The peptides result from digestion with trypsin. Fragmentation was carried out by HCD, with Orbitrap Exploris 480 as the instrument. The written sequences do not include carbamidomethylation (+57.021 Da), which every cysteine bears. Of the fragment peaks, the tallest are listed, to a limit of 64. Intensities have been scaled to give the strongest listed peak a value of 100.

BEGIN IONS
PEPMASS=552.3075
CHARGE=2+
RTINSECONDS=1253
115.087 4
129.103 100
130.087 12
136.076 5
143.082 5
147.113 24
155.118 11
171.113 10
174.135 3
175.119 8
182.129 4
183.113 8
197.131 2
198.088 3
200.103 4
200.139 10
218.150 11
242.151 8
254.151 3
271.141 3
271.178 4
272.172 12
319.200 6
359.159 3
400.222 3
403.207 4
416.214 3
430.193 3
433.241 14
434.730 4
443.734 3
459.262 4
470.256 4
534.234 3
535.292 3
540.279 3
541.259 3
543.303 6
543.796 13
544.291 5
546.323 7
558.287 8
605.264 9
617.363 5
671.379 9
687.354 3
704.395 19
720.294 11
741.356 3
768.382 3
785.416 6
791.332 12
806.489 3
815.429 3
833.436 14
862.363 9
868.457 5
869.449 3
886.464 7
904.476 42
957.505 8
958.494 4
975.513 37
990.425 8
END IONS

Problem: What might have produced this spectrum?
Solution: KAAESAINTAK, secure, 99%

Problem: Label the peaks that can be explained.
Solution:
internal AA-CO	115.09
y(1)-H2O	129.10
y(1)-NH3	130.09
internal AA	143.08
y(1)	147.11
b(2)-H2O	182.13
b(2)-NH3	183.11
b(2)	200.14
y(2)	218.15
b(3)-NH3	254.15
b(3)	271.18
y(3)	319.20
internal AAES	359.16
b(4)	400.22
y(4)-NH3	416.21
y(4)	433.24
b(9)-H2O 2+	434.73
b(9) 2+	443.73
b(10)-H2O 2+	470.26
b(6)-H2O	540.28
b(6)-NH3	541.26
precursor-H2O 2+	543.30
precursor-NH3 2+	543.80
y(5)	546.32
b(6)	558.29
y(6)	617.36
b(7)	671.38
y(7)	704.40
b(8)-NH3	768.38
b(8)	785.42
y(8)-H2O	815.43
y(8)	833.44
b(9)-H2O	868.46
b(9)-NH3	869.45
b(9)	886.46
y(9)	904.48
b(10)	957.51
y(10)-NH3	958.49
y(10)	975.51